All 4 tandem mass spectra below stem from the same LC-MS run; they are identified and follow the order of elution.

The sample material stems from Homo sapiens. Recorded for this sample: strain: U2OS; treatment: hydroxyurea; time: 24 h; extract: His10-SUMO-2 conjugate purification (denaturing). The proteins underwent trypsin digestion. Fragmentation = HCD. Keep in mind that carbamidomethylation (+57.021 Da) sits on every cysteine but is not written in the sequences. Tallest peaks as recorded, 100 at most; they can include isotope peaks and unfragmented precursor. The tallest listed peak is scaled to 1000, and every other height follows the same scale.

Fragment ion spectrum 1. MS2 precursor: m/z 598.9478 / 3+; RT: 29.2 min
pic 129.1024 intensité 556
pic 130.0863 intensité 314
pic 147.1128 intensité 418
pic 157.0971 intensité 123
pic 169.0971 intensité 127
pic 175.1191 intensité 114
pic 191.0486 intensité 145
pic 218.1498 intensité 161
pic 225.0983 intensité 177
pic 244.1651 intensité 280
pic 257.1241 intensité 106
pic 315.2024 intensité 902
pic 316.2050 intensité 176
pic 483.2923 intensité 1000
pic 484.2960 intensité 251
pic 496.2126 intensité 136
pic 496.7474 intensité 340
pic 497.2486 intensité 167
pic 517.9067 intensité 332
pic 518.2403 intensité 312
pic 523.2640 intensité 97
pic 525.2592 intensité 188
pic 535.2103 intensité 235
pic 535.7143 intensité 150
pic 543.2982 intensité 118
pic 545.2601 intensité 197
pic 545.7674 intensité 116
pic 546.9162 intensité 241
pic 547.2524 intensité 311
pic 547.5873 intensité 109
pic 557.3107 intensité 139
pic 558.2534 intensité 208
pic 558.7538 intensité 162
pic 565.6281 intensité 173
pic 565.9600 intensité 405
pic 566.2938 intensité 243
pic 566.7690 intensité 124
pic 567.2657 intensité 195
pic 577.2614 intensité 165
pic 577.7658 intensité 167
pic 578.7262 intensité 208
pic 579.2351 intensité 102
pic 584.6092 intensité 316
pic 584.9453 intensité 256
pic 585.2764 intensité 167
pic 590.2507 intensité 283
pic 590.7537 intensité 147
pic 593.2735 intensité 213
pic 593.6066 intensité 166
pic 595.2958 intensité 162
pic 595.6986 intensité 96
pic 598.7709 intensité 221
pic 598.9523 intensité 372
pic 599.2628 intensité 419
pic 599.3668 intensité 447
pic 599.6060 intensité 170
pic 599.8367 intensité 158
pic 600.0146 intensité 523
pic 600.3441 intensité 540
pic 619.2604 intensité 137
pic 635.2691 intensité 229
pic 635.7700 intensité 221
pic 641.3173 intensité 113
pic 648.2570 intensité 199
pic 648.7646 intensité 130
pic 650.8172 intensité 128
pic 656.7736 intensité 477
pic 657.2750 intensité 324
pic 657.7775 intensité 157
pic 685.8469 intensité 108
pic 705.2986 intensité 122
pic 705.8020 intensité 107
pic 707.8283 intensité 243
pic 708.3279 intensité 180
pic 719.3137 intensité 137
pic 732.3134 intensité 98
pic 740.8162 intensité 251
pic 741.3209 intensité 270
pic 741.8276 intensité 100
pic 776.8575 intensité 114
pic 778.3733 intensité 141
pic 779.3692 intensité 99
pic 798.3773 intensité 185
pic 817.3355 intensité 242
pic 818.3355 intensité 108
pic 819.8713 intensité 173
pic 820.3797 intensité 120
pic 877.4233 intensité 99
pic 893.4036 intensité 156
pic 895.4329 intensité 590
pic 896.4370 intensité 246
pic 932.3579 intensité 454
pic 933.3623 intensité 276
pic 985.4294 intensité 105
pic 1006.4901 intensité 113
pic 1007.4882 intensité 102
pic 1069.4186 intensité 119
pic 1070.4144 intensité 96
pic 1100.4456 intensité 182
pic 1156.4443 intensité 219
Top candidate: [Carbamyl]-LSHDAESEREDPAPAK - 0.99
Ion assignments: y5 483.2923 | y3 315.2024 | a1 129.1024 | b11^2+ 656.7736 | y1 147.1128 | y14^3+ 517.9067 | b11^2+ 13C 657.2750 | y1-17 130.0863 | y14^3+ 13C 518.2403 | y15^3+ 13C 547.2524 | b10-18^2+ 590.2507 | b13^2+ 13C 741.3209 | b13^2+ 740.8162 | y5 13C 484.2960 | y13^2+ 707.8283 | y15^3+ 546.9162 | precursor-17^3+ 593.2735 | b11-17^2+ 648.2570 | y13^2+ 13C 708.3279 | y3 13C 316.2050 | y15^2+ 819.8713 | precursor-17^3+ 13C 593.6066 | y2 218.1498 | b11^2+ 13C2 657.7775 | b10-18^2+ 13C 590.7537 | b4 496.2126 | b11-17^2+ 13C 648.7646 | b1 157.0971 | b12^2+ 705.2986 | y15^2+ 13C 820.3797 | y15^3+ 13C2 547.5873 | b12^2+ 13C 705.8020 | b13^2+ 13C2 741.8276

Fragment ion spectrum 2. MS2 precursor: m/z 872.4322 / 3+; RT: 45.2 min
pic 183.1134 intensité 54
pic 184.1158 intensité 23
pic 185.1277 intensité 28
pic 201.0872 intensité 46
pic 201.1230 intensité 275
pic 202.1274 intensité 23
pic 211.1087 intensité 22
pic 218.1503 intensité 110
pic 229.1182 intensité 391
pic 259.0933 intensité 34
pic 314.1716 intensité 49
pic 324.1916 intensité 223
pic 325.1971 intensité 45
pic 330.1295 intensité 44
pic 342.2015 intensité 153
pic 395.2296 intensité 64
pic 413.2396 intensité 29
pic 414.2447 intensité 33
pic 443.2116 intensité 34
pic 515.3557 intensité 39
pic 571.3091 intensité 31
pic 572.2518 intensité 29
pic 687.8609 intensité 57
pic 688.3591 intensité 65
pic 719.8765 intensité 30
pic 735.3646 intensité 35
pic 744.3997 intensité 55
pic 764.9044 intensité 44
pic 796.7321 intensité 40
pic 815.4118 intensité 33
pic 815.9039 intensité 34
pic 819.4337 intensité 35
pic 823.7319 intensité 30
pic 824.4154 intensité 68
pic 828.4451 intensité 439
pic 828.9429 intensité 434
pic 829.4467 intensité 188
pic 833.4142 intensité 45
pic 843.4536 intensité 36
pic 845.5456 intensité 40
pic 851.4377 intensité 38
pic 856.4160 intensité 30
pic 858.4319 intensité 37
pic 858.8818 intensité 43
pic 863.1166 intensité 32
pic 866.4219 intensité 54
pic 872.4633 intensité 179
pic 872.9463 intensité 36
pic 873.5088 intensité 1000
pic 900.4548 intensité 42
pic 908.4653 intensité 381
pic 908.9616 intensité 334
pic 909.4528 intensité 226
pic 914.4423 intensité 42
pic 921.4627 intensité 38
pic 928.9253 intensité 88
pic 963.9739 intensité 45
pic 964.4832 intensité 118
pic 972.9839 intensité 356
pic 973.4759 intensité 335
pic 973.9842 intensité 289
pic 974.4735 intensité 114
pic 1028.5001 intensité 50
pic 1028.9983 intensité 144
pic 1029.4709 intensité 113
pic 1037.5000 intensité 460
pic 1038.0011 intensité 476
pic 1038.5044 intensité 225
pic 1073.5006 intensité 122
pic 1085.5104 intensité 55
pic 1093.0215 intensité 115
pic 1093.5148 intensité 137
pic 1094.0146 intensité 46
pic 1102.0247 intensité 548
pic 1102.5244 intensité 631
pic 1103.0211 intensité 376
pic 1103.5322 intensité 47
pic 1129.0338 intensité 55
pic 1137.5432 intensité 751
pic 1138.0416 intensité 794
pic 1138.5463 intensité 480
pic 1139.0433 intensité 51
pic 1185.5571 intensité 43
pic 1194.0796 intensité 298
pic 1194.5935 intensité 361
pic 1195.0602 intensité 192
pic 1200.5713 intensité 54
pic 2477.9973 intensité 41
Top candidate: EVLAEEECPALGTQERLSRGGDAK - 0.90
Ion assignments: y21^2+ 13C 1138.0416 | y21^2+ 1137.5432 | y20^2+ 13C 1102.5244 | y20^2+ 1102.0247 | y21^2+ 13C2 1138.5463 | y19^2+ 13C 1038.0011 | y19^2+ 1037.5000 | y16^2+ 828.4451 | y16^2+ 13C 828.9429 | b2 229.1182 | y17^2+ 908.4653 | y20^2+ 13C2 1103.0211 | y18^2+ 972.9839 | y17^2+ 13C 908.9616 | y22^2+ 1194.0796 | a2 201.1230 | y19^2+ 13C2 1038.5044 | b3-18 324.1916 | y16^2+ 13C2 829.4467 | b3 342.2015 | y19-17^2+ 1028.9983 | y20-18^2+ 13C 1093.5148 | y20-18^2+ 1093.0215 | y2 218.1503 | y13^2+ 13C 688.3591 | b4-18 395.2296 | y13^2+ 687.8609 | y21-17^2+ 1129.0338 | y14^2+ 744.3997 | precursor-18^3+ 866.4219 | y21^2+ 13C3 1139.0433 | y19-18^2+ 1028.5001 | internal LAE 314.1716 | y20^2+ 13C3 1103.5322 | y20-18^2+ 13C2 1094.0146 | internal AE 201.0872 | b3-18 13C 325.1971 | y18-18^2+ 963.9739 | internal AEE 330.1295 | y16-18^2+ 819.4337 | internal LAEE 443.2116 | internal EE 259.0933 | internal LSRG 414.2447 | b4 413.2396 | internal LA 185.1277 | a2 13C 202.1274 | b2-18 211.1087

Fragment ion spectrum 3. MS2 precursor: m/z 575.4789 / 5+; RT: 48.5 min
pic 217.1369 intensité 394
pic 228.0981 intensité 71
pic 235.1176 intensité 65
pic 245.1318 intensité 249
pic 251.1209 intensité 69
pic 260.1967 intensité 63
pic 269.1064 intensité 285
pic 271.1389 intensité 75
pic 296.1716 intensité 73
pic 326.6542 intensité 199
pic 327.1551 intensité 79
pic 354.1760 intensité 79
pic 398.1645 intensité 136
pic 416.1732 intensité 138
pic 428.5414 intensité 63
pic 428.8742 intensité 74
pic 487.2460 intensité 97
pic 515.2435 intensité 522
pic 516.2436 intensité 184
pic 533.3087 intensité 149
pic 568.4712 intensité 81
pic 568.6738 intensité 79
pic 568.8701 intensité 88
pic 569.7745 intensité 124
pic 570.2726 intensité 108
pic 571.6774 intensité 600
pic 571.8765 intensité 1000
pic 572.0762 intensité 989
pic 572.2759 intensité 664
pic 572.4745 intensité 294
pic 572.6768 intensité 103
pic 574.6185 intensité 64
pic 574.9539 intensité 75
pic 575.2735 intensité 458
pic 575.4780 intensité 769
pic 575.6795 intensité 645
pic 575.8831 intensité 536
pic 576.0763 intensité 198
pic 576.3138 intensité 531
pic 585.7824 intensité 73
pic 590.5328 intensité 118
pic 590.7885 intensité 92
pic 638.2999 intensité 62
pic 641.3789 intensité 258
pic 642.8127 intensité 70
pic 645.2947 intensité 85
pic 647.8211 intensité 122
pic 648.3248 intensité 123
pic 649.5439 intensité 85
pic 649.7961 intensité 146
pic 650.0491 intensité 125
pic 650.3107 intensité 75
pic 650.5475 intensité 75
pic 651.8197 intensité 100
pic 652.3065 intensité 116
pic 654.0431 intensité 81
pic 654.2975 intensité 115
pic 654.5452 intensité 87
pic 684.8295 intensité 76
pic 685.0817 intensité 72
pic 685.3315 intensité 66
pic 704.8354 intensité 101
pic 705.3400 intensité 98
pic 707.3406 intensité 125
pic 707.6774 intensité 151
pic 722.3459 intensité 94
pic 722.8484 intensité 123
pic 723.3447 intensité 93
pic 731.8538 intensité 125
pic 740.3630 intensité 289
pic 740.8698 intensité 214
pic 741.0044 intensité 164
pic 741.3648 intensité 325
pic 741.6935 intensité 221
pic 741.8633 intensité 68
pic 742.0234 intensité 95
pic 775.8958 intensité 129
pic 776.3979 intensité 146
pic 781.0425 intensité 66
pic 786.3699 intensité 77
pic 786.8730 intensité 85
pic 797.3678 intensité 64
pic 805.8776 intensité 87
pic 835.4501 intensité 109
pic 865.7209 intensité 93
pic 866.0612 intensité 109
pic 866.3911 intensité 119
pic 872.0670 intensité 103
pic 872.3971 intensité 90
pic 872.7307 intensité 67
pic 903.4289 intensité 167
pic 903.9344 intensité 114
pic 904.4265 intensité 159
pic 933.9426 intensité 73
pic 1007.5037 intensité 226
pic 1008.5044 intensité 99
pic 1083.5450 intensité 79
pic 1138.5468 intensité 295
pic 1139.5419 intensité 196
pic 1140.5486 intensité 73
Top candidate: HMFVHTGEKPHQCSICWRSFSLK picked at isotope +1 - 0.90
Ion assignments: precursor-17^5+ 571.8765 | precursor-17^5+ 13C 572.0762 | precursor^5+ 13C 575.4780 | precursor-17^5+ 13C2 572.2759 | precursor^5+ 13C2 575.6795 | precursor-18^5+ 571.6774 | precursor^5+ 13C3 575.8831 | b4 515.2435 | precursor^5+ 575.2735 | precursor-17^5+ 13C3 572.4745 | b2 269.1064 | b5^2+ 326.6542 | b4 13C 516.2436 | y14^2+ 903.4289 | y17^3+ 13C 707.6774 | b3 416.1732 | b3-18 398.1645 | y17^3+ 707.3406 | y11^2+ 13C 722.8484 | b5 652.3065 | y14^2+ 13C 903.9344 | a4 487.2460 | y11^2+ 722.3459 | y11^2+ 13C2 723.3447 | y12^2+ 13C 786.8730 | b5^2+ 13C 327.1551 | y8 1083.5450 | y12^2+ 786.3699 | y2 260.1967
Likely also present: LMANGVMGDGHPLFHK/3 at m/z 575.29, with b2 245.1318 | y5 641.3789 | y7 835.4501 | y9 1007.5037 | y10 1138.5468

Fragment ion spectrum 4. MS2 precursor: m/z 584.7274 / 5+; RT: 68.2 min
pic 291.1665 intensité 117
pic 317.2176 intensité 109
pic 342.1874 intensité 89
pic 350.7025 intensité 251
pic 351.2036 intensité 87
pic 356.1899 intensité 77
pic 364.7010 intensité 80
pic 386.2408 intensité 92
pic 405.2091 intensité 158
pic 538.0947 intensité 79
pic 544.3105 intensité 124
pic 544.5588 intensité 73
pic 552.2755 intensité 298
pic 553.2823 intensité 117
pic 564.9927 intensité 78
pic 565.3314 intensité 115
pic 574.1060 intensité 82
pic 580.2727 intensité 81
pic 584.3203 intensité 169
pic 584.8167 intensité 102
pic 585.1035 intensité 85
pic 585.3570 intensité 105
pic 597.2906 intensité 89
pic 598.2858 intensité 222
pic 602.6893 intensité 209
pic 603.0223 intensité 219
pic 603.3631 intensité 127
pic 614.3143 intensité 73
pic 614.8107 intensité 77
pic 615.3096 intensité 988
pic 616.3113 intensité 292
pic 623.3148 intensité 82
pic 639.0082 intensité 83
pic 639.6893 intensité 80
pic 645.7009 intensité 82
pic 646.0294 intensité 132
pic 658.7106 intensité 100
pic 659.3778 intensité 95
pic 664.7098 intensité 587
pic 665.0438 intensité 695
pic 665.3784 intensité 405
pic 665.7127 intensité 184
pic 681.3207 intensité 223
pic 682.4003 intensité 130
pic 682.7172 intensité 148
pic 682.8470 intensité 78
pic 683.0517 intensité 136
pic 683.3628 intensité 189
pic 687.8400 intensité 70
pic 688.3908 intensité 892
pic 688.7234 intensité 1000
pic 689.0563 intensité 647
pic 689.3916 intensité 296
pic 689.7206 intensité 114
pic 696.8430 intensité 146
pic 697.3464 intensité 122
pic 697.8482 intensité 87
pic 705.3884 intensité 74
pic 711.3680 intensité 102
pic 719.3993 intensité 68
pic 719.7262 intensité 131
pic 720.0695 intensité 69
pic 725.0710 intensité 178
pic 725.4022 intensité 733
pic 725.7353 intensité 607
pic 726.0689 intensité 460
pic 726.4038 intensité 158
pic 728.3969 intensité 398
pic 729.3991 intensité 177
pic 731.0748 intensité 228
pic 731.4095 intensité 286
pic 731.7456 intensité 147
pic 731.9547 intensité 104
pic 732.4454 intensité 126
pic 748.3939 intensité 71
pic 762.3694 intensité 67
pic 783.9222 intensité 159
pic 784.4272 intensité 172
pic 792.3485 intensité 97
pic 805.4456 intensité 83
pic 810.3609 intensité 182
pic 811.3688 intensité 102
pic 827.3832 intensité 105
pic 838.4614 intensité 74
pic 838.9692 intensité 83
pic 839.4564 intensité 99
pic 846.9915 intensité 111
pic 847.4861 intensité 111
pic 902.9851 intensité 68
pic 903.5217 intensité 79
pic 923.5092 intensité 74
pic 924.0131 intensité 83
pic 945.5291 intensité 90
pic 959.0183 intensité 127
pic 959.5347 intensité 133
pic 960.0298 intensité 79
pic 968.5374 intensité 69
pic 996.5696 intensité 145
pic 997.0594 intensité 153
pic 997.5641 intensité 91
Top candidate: TGKVDNIQAGELTEGIWRRVALGHGLK picked at isotope +1 - 0.90
Ion assignments: y19^3+ 13C 688.7234 | b6 615.3096 | y19^3+ 688.3908 | y18^3+ 13C 665.0438 | y19^3+ 13C2 689.0563 | y18^3+ 664.7098 | y18^3+ 13C2 665.3784 | b7 728.3969 | y19^3+ 13C3 689.3916 | b6 13C 616.3113 | y20^3+ 13C 731.4095 | y20^3+ 731.0748 | b6-17 598.2858 | y16^3+ 13C 603.0223 | y16^3+ 602.6893 | y18^3+ 13C3 665.7127 | b7 13C 729.3991 | y20^3+ 13C2 731.7456 | y18^2+ 996.5696 | y17-17^2+ 959.5347 | y17^3+ 13C 646.0294 | y15^3+ 13C 565.3314 | y15^2+ 13C 847.4861 | y15^2+ 846.9915 | y3 317.2176 | b7-17 711.3680 | b4 386.2408 | y17^3+ 645.7009 | b7^2+ 364.7010 | y16^2+ 903.5217 | y17-17^2+ 13C 960.0298 | y15^3+ 564.9927 | b7-17^2+ 356.1899